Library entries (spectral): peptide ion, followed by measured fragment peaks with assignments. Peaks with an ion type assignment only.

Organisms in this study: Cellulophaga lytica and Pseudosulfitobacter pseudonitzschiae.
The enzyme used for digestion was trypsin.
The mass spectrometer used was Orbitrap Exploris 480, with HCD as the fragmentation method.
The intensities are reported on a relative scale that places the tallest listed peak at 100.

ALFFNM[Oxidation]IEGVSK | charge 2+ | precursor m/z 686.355
#1 120.081:100 "F immonium"
#2 129.102:30 "y1-H2O"
#3 130.086:9 "y1-NH3"
#4 147.113:25 "y1"
#5 157.134:56 "a2"
#6 185.129:39 "b2"
#7 234.145:31 "y2"
#8 332.198:22 "b3"
#9 390.236:23 "y4"
#10 519.277:24 "y5"
#11 520.757:10 "y9++"
#12 594.293:17 "y10++"
#13 632.365:23 "y6"
#14 779.400:19 "y7"
#15 893.441:61 "y8"
#16 976.513:25 "y9-CH4SO"
#17 1040.509:51 "y9"
#18 1123.581:18 "y10-CH4SO"
#19 1187.578:36 "y10"
How sure: very high, 99%

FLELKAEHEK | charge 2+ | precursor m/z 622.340
#1 102.055:4 "E immonium"
#2 110.071:5 "H immonium"
#3 120.081:50 "F immonium"
#4 129.102:41 "y1-H2O"
#5 130.086:14 "y1-NH3"
#6 147.113:22 "y1"
#7 215.139:5 "int. LE-CO"
#8 233.165:100 "a2"
#9 242.187:5 "int. LK"
#10 243.134:10 "int. LE"
#11 258.144:14 "y2-H2O"
#12 261.160:65 "b2"
#13 267.110:6 "int. EH"
#14 276.156:14 "y2"
#15 390.203:46 "b3"
#16 413.214:22 "y3"
#17 427.742:9 "y7++"
#18 467.190:5 "int. AEHE"
#19 483.256:35 "y8-H2O++"
#20 492.262:36 "y8++"
#21 503.290:8 "b4"
#22 542.256:11 "y4"
#23 548.804:51 "y9++"
#24 595.280:9 "y5-H2O"
#25 613.295:60 "y5"
#26 702.420:6 "b6"
#27 723.381:6 "y6-H2O"
#28 741.390:61 "y6"
#29 831.460:10 "b7"
#30 836.464:4 "y7-H2O"
#31 854.474:56 "y7"
#32 940.523:7 "a8"
#33 965.505:22 "y8-H2O"
#34 968.524:17 "b8"
#35 983.516:97 "y8"
#36 1096.610:11 "y9"
#37 1097.574:17 "b9"
How sure: very high, 99%

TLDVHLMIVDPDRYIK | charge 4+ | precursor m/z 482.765
#1 110.071:14 "H immonium"
#2 129.102:27 "y1-H2O"
#3 130.086:9 "y1-NH3"
#4 147.113:15 "y1"
#5 187.144:100 "a2"
#6 215.139:17 "b2"
#7 352.161:20 "int. DVH"
#8 396.224:88 "y6++"
#9 453.739:7 "y7++"
#10 465.247:16 "int. LDVH"
#11 500.606:24 "y12+++"
#12 532.253:5 "int. PDRY"
#13 533.630:8 "y13+++"
#14 571.971:16 "y14+++"
#15 609.667:7 "y15+++"
#16 625.333:13 "y10++"
#17 645.340:12 "int. PDRYI"
#18 681.877:12 "y11++"
#19 682.382:15 "y11++ isotope"
#20 694.389:7 "y5"
#21 750.411:7 "y12++"
#22 791.441:37 "y6"
#23 906.464:14 "y7"
#24 1005.546:8 "y8"
How sure: very high, 99%

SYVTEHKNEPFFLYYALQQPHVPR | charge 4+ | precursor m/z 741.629
#1 101.071:10 "Q immonium"
#2 120.081:11 "F immonium"
#3 136.076:25 "Y immonium"
#4 207.112:9 "int. YA-CO"
#5 217.134:9 "int. PF-CO"
#6 223.108:53 "a2"
#7 235.108:6 "int. YA"
#8 245.129:9 "int. PF"
#9 251.103:39 "b2"
#10 272.172:51 "y2"
#11 299.139:7 "int. YY-CO"
#12 303.179:13 "y5++"
#13 327.133:6 "int. YY"
#14 350.171:8 "b3"
#15 358.697:5 "y6-NH3++"
#16 371.240:13 "y3"
#17 392.196:9 "int. PFF"
#18 398.171:9 "int. YYA"
#19 431.239:7 "y7++"
#20 487.781:12 "y8++"
#21 508.299:8 "y4"
#22 511.256:5 "int. LYYA"
#23 523.299:22 "y9++"
#24 544.755:10 "b9++"
#25 593.282:9 "b10++"
#26 604.832:32 "y10++"
#27 605.350:100 "y5"
#28 625.999:5 "y15+++"
#29 626.330:7 "y15+++ isotope"
#30 666.817:14 "b11++"
#31 686.362:32 "y11++"
#32 733.412:30 "y6"
#33 795.411:8 "y19+++"
#34 796.890:19 "b13++"
#35 816.442:12 "y13++"
#36 845.424:6 "b7"
#37 861.471:29 "y7"
#38 878.432:12 "b14++"
#39 938.491:12 "y15++"
#40 974.553:17 "y8"
#41 995.474:13 "b16++"
#42 1045.589:19 "y9"
#43 1088.501:16 "b9"
#44 1208.656:12 "y10"
#45 1371.714:6 "y11"
How sure: very high, 99%

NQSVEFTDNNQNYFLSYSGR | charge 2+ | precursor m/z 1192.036
#1 159.113:3 "int. SV-CO"
#2 175.119:7 "y1"
#3 187.107:5 "int. SV"
#4 215.114:4 "a2"
#5 226.082:21 "b2-NH3"
#6 232.141:17 "y2"
#7 243.109:71 "b2"
#8 312.130:53 "b3-H2O"
#9 313.118:5 "b3-NH3"
#10 316.151:6 "int. SVE"
#11 319.173:45 "y3"
#12 330.141:25 "b3"
#13 411.199:48 "b4-H2O"
#14 429.210:7 "b4"
#15 482.236:38 "y4"
#16 540.241:6 "b5-H2O"
#17 541.225:9 "b5-NH3"
#18 558.253:18 "b5"
#19 569.268:100 "y5"
#20 682.352:53 "y6"
#21 687.307:4 "b6-H2O"
#22 688.297:6 "b6-NH3"
#23 705.322:6 "b6"
#24 806.363:3 "b7"
#25 829.420:56 "y7"
#26 992.486:24 "y8"
#27 1035.448:3 "b9"
#28 1106.527:29 "y9"
#29 1132.454:4 "b10-NH3"
#30 1149.483:3 "b10"
#31 1217.569:4 "y10-NH3"
#32 1234.587:17 "y10"
#33 1277.536:3 "b11"
#34 1348.629:18 "y11"
#35 1445.651:3 "y12-NH3"
#36 1462.674:22 "y12"
#37 1560.676:3 "y13-NH3"
#38 1577.692:21 "y13"
#39 1661.708:4 "y14-NH3"
#40 1678.757:26 "y14"
#41 1825.821:16 "y15"
#42 1954.863:13 "y16"
How sure: very high, 99%